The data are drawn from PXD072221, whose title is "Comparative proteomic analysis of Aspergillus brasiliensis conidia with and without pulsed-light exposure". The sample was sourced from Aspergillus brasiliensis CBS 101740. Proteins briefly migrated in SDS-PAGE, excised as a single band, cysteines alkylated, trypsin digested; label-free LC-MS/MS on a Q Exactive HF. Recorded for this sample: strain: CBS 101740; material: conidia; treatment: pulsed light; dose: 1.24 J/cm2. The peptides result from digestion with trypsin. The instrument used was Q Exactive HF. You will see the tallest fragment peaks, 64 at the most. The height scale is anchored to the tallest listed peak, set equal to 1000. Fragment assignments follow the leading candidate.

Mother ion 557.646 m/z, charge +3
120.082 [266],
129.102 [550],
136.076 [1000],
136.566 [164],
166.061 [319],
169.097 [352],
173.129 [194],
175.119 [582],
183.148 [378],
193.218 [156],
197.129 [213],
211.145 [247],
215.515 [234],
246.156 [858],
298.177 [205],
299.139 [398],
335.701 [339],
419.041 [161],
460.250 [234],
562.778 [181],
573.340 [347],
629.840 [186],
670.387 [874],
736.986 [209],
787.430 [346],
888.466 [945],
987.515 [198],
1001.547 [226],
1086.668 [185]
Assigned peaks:
| m/z | ion |
|---|---|
| 136.076 | immonium Y |
| 169.097 | PA internal |
| 175.119 | y1 |
| 183.148 | LP-CO internal |
| 211.145 | LP internal |
| 246.156 | y2 |
| 335.701 | y6^2 |
| 460.250 | y4 |
| 573.340 | y5 |
| 670.387 | y6 |
| 888.466 | b8 |
| 1001.547 | b9 |
Candidate: VAYRPATELPLVDAR
Estimated probability: 90%
Competing matches: none close
PTMs: none
Bonds covered: 6 of 14
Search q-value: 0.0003
Protein match: NmrA-like domain-containing protein (ASPBRDRAFT_43471, A0A1L9UKC6)
Location: 189-203